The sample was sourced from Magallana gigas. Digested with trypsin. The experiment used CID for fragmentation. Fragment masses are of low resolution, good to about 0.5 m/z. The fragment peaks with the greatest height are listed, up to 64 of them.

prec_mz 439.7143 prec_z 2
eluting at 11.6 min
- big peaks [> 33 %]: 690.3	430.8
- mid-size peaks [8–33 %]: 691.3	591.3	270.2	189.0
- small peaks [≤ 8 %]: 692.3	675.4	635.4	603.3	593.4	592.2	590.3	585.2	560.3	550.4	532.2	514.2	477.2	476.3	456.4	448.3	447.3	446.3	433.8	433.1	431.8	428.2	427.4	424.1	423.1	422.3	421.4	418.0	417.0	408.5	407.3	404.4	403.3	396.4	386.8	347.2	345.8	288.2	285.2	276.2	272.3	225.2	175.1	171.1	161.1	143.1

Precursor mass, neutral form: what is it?
Neutral mass = 2 × (m/z − 1.00728) = 877.414 Da.

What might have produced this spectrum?
#1 STVDEATR (confidence 99%)

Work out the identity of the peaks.
430.8 = prec-18^2, 690.3 = y6, 591.3 = y5, 691.3 = y6 M+1, 270.2 = b3-18, 189.0 = b2, 592.2 = y5 M+1, 345.8 = y6^2, 476.3 = y4, 347.2 = y3, 403.3 = b4, 276.2 = y2, 161.1 = a2, 396.4 = y7^2, 477.2 = y4 M+1

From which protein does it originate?
Odr-4-like protein (A0A8W8JQA0), residues 306 to 313; it is shared, with other genes numbering 4.

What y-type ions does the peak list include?
y2, y3, y4, y5, y6 and y7.